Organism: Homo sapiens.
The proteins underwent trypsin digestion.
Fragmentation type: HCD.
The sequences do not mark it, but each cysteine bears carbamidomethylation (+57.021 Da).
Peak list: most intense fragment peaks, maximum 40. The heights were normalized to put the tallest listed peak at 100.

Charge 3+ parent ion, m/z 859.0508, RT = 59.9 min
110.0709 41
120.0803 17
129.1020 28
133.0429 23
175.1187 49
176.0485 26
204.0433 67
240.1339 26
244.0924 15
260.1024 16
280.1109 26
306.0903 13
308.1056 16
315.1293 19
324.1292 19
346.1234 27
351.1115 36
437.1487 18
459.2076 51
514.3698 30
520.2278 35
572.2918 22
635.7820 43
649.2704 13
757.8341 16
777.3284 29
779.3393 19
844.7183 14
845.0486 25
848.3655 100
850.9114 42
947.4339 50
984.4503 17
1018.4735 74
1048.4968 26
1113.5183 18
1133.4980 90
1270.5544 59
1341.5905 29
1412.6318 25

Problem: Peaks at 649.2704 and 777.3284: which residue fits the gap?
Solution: A gap of 128.0580 fits glutamine (Q), residue mass 128.0586.

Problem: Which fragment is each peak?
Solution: {"175.1187": "y1", "520.2278": "y4", "649.2704": "y5", "777.3284": "y6", "848.3655": "y7", "947.4339": "y8", "1018.4735": "y9", "1133.4980": "y10", "1270.5544": "y11", "635.7820": "y11++", "1341.5905": "y12", "1412.6318": "y13", "984.4503": "y18++", "1048.4968": "y19++", "204.0433": "b1", "351.1115": "b2", "779.3393": "b13++", "176.0485": "a1", "244.0924": "NE internal", "315.1293": "NEA internal", "324.1292": "AHD internal", "110.0709": "immonium H", "120.0803": "immonium F", "133.0429": "immonium C(cam)"}

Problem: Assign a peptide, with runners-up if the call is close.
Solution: (carb)-CFEKNEAIQAAHDAVAQEGQCR
Confidence: near certain

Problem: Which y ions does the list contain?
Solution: y1, y4, y5, y6, y7, y8, y9, y10, y11, y12, y13, y18 and y19.